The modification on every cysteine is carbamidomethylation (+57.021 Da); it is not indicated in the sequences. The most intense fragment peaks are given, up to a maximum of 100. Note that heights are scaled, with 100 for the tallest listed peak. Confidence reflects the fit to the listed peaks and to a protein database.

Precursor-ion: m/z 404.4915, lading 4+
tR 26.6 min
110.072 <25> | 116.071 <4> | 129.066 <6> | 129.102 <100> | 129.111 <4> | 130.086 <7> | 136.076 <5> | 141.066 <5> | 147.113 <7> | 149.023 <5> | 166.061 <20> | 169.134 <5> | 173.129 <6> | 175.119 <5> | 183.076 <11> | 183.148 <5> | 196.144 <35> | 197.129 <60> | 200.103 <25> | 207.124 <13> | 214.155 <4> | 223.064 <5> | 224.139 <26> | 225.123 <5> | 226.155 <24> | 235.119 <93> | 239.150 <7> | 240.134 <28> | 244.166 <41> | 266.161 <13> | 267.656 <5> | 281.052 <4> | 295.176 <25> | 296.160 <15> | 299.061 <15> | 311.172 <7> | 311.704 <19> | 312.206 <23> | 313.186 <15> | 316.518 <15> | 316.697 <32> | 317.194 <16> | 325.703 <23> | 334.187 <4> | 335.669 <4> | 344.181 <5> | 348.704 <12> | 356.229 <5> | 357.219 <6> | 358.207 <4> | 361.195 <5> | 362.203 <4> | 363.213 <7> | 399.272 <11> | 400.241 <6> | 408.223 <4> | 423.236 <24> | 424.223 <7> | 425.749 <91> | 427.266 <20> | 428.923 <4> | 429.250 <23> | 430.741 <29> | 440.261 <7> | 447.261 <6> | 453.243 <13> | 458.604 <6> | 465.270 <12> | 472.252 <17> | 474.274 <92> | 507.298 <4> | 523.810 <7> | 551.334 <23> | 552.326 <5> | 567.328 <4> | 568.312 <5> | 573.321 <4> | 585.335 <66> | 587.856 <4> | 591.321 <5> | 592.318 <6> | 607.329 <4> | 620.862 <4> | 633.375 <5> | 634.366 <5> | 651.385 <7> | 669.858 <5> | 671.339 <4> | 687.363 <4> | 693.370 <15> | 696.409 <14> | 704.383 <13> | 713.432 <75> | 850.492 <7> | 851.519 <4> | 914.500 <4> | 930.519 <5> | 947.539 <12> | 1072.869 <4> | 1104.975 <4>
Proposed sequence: QLAQKVPHKLNNPK
Assignment confidence: 0.99
Next best: nothing close
Elemental formula: C72H123N23O19
Monoisotopic mass: 1613.9366 Da
Precursor mass error: +0.2 ppm
Intensity explained: 69%
Bond coverage: 12 of 13
Protein's organism: Homo sapiens
Order not fixed by the main ion series: Q1-L2
Marked peaks: 147.113 y1, 244.166 y2, 358.207 y3, 472.252 y4, 585.335 y5, 713.432 y6, 357.219 y6 2+, 850.492 y7, 425.749 y7 2+, 947.539 y8, 474.274 y8 2+, 316.518 y8 3+, 523.810 y9 2+, 587.856 y10 2+, 458.604 y12 3+, 313.186 b3, 129.102 y1-H2O, 130.086 y1-NH3, 226.155 y2-H2O, 568.312 y5-NH3, 696.409 y6-NH3, 348.704 y6-NH3 2+, 930.519 y8-NH3, 224.139 b2-H2O, 225.123 b2-NH3, 295.176 b3-H2O, 296.160 b3-NH3, 423.236 b4-H2O, 424.223 b4-NH3, 551.334 b5-H2O, 651.385 b6-NH3, 325.703 b6-H2O 2+, 507.298 b9-NH3 2+, 620.862 b11-NH3 2+, 214.155 a2, 169.134 VP-CO internal, 197.129 VP internal, 200.103 AQ internal, 207.124 PH-CO internal, 235.119 PH internal, 266.161 HK internal, 334.187 VPH internal, 356.229 QKV internal, 363.213 PHK internal, 427.266 AQKV internal, 704.383 PHKLNN internal, 110.072 imm(H)

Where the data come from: Sample origin: Homo sapiens. Enzyme: trypsin. Fragmentation method: HCD.